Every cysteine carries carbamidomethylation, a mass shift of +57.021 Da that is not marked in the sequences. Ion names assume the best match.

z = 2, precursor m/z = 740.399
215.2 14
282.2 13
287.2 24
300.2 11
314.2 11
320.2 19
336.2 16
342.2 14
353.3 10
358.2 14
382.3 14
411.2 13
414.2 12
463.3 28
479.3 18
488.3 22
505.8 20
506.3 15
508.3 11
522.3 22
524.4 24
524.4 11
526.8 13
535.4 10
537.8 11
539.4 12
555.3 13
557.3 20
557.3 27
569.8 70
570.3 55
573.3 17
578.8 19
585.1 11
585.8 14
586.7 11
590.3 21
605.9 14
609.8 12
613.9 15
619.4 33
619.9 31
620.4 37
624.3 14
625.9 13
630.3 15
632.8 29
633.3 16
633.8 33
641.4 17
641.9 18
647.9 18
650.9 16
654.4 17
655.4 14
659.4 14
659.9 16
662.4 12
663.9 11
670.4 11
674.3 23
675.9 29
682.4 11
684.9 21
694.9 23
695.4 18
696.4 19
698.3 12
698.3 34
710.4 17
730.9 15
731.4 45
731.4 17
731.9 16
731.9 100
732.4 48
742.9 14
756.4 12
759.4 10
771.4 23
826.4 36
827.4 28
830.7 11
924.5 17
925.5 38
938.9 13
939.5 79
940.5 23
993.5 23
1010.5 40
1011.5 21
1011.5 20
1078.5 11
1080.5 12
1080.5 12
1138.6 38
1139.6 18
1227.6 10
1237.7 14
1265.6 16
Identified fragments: a2 = 215.2; a3 = 314.2; b3 = 342.2; y8^2 = 505.8; b5-17 = 524.4; y9^2 or b10^2 = 569.8; y10^2 = 619.4; b6 = 654.4; y11^2 = 675.9; y5 = 698.3; prec-18^2 = 731.4; y6 = 826.4; y7 = 939.5; y7 isotope = 940.5; y8-17 = 993.5; y8 = 1010.5; y8 isotope = 1011.5; y9 = 1138.6; y9 isotope = 1139.6; y10 = 1237.7
Best hit: EIVKAIKERACY, very strong, 99%
Formula: C65H110N18O19S; Explained intensity: 29%; Bonds covered: 7 of 11; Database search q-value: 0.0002; Measured neutral mass: 1478.783 Da; Order taken from the database: E8-Y12

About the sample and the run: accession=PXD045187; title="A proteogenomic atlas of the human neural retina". Sample: Homo sapiens. Proteogenomic atlas of the healthy human neural retina, combining long-read RNA sequencing, whole-genome sequencing and shotgun proteomics to find novel transcript and protein isoforms. Neural retina from three donors without visual impairment was digested with several proteases to maximise coverage and searched against a custom database of predicted novel open reading frames. The sample: material: neural retina; clinical group: healthy (no visual impairment). Digest: chymotrypsin. Tandem mass spectra were obtained on timsTOF Pro 2. Fragments were measured at unit resolution, so match them within 0.5 m/z.